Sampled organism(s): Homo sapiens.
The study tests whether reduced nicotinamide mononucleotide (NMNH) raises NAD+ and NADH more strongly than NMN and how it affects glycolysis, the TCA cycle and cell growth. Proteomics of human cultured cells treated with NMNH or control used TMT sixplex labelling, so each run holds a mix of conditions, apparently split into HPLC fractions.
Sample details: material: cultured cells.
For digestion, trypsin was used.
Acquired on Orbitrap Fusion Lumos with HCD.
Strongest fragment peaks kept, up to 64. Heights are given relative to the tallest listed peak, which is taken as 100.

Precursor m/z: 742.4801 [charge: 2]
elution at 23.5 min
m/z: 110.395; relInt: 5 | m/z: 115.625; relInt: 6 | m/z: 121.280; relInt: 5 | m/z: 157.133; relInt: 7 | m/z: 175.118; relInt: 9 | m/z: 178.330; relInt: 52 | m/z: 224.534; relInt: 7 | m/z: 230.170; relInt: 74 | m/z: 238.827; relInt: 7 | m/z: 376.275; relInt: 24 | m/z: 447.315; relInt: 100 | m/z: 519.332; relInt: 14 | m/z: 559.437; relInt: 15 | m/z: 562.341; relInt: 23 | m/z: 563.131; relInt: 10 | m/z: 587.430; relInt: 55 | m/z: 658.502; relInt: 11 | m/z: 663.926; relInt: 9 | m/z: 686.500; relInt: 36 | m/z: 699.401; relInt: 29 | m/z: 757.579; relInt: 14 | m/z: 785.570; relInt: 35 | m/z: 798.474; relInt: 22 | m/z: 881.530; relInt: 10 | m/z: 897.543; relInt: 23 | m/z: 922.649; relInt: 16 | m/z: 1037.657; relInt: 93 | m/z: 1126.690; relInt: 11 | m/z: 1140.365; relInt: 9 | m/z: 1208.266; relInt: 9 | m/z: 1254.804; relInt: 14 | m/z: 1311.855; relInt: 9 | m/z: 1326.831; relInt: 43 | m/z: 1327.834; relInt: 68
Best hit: (tmt)-K(tmt)VVHDAK(tmt)
Confidence: 99%
Monoisotopic mass: 1482.9491 Da | Mass error: -2.3 ppm | Intensity explained: 65% | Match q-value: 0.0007 | Source protein: NmrA-like family domain-containing protein 1 (NMRAL1, Q9HBL8) | Protein positions: 234-240 | Measured neutral mass: 1482.946 Da
Fragment assignments:
230.170  whole tag
376.275  y1
447.315  y2
519.332  b5^2+
559.437  a1
562.341  y3
587.430  b1
658.502  a2
686.500  b2
699.401  y4
757.579  a3
785.570  b3
798.474  y5
897.543  y6
1037.657  b5